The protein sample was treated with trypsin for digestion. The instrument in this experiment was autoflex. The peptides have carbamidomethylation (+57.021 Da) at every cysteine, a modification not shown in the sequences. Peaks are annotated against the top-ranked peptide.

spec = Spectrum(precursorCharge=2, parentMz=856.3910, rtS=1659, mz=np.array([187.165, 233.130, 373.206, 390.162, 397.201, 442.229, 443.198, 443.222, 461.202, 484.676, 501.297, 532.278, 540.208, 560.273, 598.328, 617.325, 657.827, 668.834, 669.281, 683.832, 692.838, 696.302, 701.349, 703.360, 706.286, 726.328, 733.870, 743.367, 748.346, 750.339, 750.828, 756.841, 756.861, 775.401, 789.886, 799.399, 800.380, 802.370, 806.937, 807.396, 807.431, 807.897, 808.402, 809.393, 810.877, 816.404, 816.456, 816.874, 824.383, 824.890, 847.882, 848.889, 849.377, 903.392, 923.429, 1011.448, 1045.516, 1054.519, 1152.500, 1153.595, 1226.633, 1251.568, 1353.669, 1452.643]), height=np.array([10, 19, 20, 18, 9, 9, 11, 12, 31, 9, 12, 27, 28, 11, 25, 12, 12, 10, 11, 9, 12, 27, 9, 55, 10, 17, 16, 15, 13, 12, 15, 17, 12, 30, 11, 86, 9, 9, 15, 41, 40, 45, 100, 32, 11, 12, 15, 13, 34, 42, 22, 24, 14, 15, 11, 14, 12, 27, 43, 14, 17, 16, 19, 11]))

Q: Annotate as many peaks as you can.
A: 233.130 is a2, 390.162 is b3, 442.229 is y4-H3PO4, 443.198 is b4-H2O, 461.202 is b4, 532.278 is a5, 540.208 is y4, 560.273 is b5, 598.328 is y5-H3PO4, 696.302 is y5, 726.328 is y12++, 733.870 is b13-H3PO4++, 807.396 is precursor-H3PO4++, 807.897 is precursor-H3PO4++ isotope, 809.393 is y6, 824.383 is precursor-CH4SO++, 824.890 is precursor-CH4SO++ isotope, 847.882 is precursor-NH3++, 903.392 is b8, 923.429 is y7, 1054.519 is y9-H3PO4, 1152.500 is y9, 1153.595 is y10-H3PO4, 1251.568 is y10, 1353.669 is y12-H3PO4

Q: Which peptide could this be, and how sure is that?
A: M[Oxidation]IEAVDNNLRPKS[Phospho]E
How sure: near certain, 99%

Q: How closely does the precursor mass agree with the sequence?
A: The error is +1.5 ppm relative to the theoretical m/z of 856.3897.

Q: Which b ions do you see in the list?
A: b3, b4, b5 and b8.

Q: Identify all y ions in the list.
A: y4, y5, y6, y7, y9, y10 and y12.